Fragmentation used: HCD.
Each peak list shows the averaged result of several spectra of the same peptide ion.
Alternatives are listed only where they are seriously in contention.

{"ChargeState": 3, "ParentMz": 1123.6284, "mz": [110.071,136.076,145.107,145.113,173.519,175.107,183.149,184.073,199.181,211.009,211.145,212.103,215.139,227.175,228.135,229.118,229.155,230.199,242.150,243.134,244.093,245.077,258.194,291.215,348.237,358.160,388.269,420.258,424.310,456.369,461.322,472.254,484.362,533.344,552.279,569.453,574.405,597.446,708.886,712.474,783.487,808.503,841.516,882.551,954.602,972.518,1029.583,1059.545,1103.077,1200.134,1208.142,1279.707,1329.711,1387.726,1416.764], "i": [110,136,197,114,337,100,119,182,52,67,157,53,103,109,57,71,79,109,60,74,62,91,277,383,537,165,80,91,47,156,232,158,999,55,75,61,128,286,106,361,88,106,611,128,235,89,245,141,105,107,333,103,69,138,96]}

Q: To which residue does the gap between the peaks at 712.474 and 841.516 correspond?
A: The match is glutamate (E): gap 129.042, residue mass 129.043.

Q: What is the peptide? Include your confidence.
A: [iTRAQ4plex]-IILIDEIPIFNLNNSVHDELNSFLIGK[iTRAQ4plex]
Conf.: 0.99
Close rivals: none found

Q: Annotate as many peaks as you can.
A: 110.071: immonium H, 145.107: tag ion, 183.149: IP-CO internal, 199.181: IL-CO internal, 211.145: IP internal, 215.139: EI-CO internal, 227.175: IL internal, 228.135: NL internal, 229.118: ID internal, 230.199: a1+, 243.134: EI internal, 245.077: DE internal, 258.194: b1+, 291.215: y1+, 348.237: y2+, 358.160: IDE internal, 456.369: a3+, 461.322: y3+, 472.254: PIFN internal, 484.362: b3+, 569.453: a4+, 574.405: y4+, 597.446: b4+, 708.886: y11++, 712.474: b5+, 808.503: y6+, 841.516: b6+, 954.602: b7+, 972.518: y16++, 1208.142: y20++, 1279.707: y10+, 1416.764: y11+

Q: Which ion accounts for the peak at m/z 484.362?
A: m/z 484.362 is b3+: the first 3 residues (IIL), charge 1+.

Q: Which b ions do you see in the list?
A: b1, b3, b4, b5, b6 and b7.

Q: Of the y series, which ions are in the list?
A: y1, y2, y3, y4, y6, y10, y11, y16 and y20.